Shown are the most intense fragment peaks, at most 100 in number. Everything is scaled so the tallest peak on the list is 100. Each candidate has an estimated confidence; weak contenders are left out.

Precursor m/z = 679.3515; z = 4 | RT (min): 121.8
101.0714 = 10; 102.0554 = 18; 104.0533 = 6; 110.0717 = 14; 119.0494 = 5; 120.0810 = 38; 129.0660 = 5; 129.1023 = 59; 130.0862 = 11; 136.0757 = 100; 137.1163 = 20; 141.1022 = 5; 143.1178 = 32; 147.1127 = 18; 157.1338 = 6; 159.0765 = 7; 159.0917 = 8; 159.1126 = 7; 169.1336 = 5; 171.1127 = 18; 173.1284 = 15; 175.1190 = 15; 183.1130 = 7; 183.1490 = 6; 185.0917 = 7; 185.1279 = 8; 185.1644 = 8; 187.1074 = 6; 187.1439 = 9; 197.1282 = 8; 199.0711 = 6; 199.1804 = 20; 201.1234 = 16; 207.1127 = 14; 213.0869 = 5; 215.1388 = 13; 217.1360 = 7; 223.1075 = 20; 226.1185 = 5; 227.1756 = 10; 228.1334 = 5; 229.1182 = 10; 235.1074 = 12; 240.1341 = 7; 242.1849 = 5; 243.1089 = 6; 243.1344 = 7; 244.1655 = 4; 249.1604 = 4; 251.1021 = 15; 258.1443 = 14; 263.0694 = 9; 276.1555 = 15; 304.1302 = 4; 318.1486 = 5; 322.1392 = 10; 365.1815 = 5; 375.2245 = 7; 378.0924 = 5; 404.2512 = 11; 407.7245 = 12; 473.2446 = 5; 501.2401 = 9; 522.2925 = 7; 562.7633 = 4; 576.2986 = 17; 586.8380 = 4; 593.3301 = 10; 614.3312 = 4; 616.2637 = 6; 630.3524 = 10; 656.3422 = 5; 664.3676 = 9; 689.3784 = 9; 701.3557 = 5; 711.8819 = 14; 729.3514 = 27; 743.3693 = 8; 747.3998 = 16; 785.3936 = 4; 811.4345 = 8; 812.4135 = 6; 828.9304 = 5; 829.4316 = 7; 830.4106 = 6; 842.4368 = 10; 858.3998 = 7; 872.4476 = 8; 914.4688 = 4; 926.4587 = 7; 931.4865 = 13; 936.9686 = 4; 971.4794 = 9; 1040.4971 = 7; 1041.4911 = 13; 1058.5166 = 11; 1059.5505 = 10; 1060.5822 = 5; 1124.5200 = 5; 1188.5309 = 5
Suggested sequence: IDTRNELESYAYSLKNQIGDKEK
Estimated confidence: very strong, 99%
Modified residues: none
Precursor error: +7.7 ppm
Cleavages seen: 15 of 22
Measured neutral mass: 2713.377 Da
Peaks accounted for:
101.07 immonium Q
102.06 immonium E
129.10 y1-H2O
130.09 y1-NH3
136.08 immonium Y
147.11 y1
201.12 a2
229.12 b2
258.14 y2-H2O
276.16 y2
304.13 int. SYA-H2O
322.14 int. SYA
365.18 b6 2+
404.25 y3
501.24 int. TRNE
576.30 y5
586.84 y10 2+
630.35 y11 2+
689.38 y6
701.36 a6
711.88 y12 2+
729.35 b6
747.40 y13 2+
828.93 y14 2+
829.43 y21 3+
842.44 b7
872.45 y15 2+
914.47 y8-NH3
931.49 y8
936.97 y16 2+
971.48 b8
1040.50 b9-H2O
1041.49 b9-NH3
1058.52 b9

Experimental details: The sample was prepared from Homo sapiens. Sample conditions: material: breast tumour tissue (FFPE) spiked with super-SILAC mix. Proteins were digested with trypsin. The fragments were produced by HCD.